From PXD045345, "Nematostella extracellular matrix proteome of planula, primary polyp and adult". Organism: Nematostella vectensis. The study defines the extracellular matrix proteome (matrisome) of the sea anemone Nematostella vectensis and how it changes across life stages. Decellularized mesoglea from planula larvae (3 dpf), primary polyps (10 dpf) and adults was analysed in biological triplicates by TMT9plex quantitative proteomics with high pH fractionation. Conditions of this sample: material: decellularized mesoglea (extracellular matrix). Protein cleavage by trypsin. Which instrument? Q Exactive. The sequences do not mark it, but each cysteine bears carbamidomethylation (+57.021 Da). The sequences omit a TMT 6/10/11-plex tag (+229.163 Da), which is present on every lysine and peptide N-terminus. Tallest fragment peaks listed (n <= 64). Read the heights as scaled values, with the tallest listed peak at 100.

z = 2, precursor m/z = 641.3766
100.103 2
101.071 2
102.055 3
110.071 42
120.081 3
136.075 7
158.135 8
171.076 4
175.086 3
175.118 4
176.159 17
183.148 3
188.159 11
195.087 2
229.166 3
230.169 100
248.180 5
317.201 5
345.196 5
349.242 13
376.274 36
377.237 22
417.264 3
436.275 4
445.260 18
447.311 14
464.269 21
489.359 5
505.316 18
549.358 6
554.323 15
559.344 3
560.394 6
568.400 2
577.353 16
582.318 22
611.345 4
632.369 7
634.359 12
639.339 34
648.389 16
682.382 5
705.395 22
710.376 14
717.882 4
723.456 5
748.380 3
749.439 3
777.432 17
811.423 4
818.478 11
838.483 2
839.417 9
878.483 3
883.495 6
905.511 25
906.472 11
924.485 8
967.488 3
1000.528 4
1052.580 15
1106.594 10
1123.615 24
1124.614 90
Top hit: FSLAEEK
Match confidence: 99%
Calculated mass: 1280.7382 Da
Explained intensity: 45%
Bond coverage: 6 of 6
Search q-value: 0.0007
Protein match: E3 ubiquitin-protein ligase CHIP (NEMVEDRAFT_v1g169527, A7SE44)
Organism: Nematostella vectensis
Order not shown by the fragments: none
Peak annotations: {"y1": 376.274, "y2": 505.316, "y3": 634.359, "y4": 705.395, "y5": 818.478, "y6": 905.511, "b1": 377.237, "b2": 464.269, "b3": 577.353, "b4": 648.389, "b5": 777.432, "b6": 906.472, "b3-18": 559.344, "a1": 349.242, "a2": 436.275, "a3": 549.358, "a5": 749.439, "a6": 878.483, "parent-18^2+": 632.369, "imm E": 102.055, "imm F": 120.081, "whole tag": 230.169}